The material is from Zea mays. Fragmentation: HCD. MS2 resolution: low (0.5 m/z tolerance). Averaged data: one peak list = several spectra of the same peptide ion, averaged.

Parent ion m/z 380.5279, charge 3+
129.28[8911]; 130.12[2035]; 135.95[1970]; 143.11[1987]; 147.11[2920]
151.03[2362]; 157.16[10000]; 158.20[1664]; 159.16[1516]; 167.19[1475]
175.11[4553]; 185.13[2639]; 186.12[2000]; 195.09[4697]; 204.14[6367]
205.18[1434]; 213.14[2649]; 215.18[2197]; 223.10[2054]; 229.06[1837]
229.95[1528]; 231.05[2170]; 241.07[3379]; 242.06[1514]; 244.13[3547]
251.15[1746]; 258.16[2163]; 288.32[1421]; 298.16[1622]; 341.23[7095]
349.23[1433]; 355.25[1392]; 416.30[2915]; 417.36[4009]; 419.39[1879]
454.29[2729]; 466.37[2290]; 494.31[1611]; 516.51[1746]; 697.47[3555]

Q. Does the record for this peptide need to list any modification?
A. No, nothing to report.

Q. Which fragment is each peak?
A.
ion	m/z
y1+ +K	147.11
y2+ +G	204.14
y3+ +H	341.23
y4+ +L	454.29
y5+++ +E	195.09
y7+ +GG	697.47
y7++	349.23
b2+ +AL	185.13
b2-H2O+	167.19
a2+	157.16

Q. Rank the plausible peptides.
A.
* ALEEGGELHGK, probability 0.99

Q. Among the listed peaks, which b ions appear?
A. b2.